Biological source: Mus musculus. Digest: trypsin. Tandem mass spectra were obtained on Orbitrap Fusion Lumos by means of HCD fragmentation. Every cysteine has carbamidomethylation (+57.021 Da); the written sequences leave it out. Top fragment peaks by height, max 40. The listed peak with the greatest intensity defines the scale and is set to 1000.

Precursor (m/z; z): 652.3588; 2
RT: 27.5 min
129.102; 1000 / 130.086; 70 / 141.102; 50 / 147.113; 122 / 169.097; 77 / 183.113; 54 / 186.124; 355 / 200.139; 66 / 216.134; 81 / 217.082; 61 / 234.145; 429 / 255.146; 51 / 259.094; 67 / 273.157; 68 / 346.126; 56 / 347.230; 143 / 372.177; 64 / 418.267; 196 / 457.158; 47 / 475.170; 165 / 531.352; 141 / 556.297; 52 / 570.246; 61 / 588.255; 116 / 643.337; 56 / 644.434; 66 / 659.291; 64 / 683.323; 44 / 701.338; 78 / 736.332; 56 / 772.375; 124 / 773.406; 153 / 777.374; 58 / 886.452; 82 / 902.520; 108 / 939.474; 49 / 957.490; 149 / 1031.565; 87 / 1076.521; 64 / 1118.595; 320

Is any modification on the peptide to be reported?
No, there is none to report.

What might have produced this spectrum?
GKSEEEILAISK - very strong

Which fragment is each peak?
129.10 y1-H2O | 130.09 y1-NH3 | 147.11 y1 | 169.10 b2-NH3 | 186.12 b2 | 216.13 y2-H2O | 217.08 int SE | 234.15 y2 | 255.15 b3-H2O | 259.09 int EE | 273.16 b3 | 346.13 int SEE | 347.23 y3 | 372.18 int EEI | 418.27 y4 | 475.17 int SEEE | 531.35 y5 | 644.43 y6 | 886.45 b8 | 902.52 y8 | 939.47 b9-H2O | 957.49 b9 | 1031.57 y9 | 1118.60 y10

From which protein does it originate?
Carboxylic ester hydrolase (Ces2g, E9PV38), residues 295 to 306.

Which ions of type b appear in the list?
b2, b3, b8 and b9.

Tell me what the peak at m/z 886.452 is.
The ion observed at m/z 886.452 is b8. It represents the first 8 residues (GKSEEEIL), charge 1+.

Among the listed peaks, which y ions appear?
y1, y2, y3, y4, y5, y6, y8, y9 and y10.